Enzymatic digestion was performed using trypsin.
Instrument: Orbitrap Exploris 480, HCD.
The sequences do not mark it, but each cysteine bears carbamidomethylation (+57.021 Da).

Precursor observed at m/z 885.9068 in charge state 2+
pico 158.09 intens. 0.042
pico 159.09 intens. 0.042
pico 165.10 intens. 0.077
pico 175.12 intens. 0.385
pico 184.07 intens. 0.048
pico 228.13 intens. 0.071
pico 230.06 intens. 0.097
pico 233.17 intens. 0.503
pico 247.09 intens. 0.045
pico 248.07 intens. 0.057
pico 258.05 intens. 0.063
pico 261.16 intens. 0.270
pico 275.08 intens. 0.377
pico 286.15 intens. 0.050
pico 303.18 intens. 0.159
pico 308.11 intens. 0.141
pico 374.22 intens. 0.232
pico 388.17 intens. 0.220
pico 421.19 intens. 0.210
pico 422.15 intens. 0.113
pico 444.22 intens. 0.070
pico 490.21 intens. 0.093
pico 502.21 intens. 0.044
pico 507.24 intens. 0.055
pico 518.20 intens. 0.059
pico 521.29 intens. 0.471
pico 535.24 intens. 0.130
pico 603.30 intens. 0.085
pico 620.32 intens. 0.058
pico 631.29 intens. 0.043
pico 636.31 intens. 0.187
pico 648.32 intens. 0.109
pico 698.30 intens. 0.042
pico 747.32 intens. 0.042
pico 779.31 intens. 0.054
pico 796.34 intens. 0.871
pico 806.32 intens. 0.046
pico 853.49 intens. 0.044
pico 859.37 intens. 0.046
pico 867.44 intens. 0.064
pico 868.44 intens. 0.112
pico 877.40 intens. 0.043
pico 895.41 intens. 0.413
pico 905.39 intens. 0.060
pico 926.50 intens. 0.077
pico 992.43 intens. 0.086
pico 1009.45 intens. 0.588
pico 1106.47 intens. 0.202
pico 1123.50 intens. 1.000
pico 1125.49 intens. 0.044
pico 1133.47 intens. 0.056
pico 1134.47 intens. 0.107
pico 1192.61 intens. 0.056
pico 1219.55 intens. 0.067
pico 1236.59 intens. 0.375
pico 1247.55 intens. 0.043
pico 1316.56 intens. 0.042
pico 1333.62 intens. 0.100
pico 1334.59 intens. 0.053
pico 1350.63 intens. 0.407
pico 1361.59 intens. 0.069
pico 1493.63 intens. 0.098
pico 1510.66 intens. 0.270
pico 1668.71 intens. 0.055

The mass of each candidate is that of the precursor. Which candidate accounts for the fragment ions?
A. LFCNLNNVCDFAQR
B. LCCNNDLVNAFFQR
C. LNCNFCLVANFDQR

A; LFCNLNNVCDFAQR.

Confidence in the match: 99%
Ions assigned: y1-17 = 158.09, y1 = 175.12, NL internal = 228.13, a2 = 233.17, CN-28 internal = 247.09, b2 = 261.16, CN internal = 275.08, y2 = 303.18, FC internal = 308.11, y3 = 374.22, CNL internal = 388.17, b3 = 421.19, FCN internal = 422.15, CNLN internal = 502.21, a4 = 507.24, y4 = 521.29, b4 = 535.24, a5 = 620.32, b5-17 = 631.29, y5 = 636.31, b5 = 648.32, y12-17^2 = 747.32, y6-17 = 779.31, y6 = 796.34, b7-17 = 859.37, y7 = 895.41, y8-17 = 992.43, y8 = 1009.45, y9-17 = 1106.47, y9 = 1123.50, y10-17 = 1219.55, y10 = 1236.59, y11 = 1350.63, y12-17 = 1493.63, y12 = 1510.66